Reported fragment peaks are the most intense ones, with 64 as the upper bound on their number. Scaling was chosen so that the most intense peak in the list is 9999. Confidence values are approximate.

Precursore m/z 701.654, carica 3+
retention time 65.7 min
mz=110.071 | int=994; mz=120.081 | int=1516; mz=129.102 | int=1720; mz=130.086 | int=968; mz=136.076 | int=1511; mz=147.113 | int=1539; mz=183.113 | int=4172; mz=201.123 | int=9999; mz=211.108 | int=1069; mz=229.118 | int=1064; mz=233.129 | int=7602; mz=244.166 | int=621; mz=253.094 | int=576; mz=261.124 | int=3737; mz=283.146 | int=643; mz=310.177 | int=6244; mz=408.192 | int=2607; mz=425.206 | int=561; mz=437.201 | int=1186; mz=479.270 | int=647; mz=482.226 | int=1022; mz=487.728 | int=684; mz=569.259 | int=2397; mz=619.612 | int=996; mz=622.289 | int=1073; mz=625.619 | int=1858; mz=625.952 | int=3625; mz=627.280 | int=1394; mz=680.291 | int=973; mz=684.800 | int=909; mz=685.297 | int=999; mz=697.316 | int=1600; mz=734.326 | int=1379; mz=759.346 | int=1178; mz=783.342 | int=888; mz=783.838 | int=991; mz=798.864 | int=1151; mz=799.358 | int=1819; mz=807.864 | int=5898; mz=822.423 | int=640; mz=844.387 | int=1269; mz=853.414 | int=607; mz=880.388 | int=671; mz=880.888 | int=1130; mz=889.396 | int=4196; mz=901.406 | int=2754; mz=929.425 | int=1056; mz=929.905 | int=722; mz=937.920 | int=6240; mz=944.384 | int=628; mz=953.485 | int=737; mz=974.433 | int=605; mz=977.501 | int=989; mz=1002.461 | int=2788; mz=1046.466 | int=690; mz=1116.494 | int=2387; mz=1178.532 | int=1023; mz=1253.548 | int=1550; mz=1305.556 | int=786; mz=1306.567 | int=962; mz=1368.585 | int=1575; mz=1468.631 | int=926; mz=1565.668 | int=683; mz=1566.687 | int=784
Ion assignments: 110.071 immonium H | 120.081 immonium F | 129.102 y1-H2O | 130.086 y1-NH3 | 136.076 immonium Y | 147.113 y1 | 201.123 a2 | 211.108 b2-H2O | 229.118 b2 | 233.129 int. PY-CO | 253.094 int. DH | 261.124 int. PY | 310.177 y2 | 408.192 int. PYF | 425.206 y3 | 482.226 y4 | 569.259 y5 | 622.289 int. PYFVD | 625.619 y16³⁺ | 625.952 y16³⁺ iso1 | 627.280 y11²⁺ | 680.291 y6-NH3 | 684.800 y12²⁺ | 685.297 y12²⁺ iso1 | 697.316 y6 | 734.326 y13²⁺ | 759.346 b13-NH3²⁺ | 798.864 y14-H2O²⁺ | 799.358 y14-NH3²⁺ | 807.864 y14²⁺ | 844.387 y7 | 880.388 y15-H2O²⁺ | 880.888 y15-NH3²⁺ | 889.396 y15²⁺ | 901.406 y8 | 929.425 y16-NH3²⁺ | 937.920 y16²⁺ | 1002.461 y9 | 1116.494 y10 | 1253.548 y11 | 1368.585 y12
ID: EVPYFVDHNTGFQSGDYK (confident, 99%)
Modifications: none | Formula: C96H131N23O31 | Theoretical neutral mass: 2101.9381 Da | Cleavages seen: 16 of 17 | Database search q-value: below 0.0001 | Taxon: Pisum sativum

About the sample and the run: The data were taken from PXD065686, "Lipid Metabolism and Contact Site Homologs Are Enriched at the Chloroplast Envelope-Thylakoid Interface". The sample originates from Lathyrus oleraceus. Sample conditions: material: chloroplast membrane fraction; extract: sucrose gradient membrane fraction, in-gel tryptic digest. The digesting enzyme was trypsin. MS/MS acquired on Orbitrap Eclipse.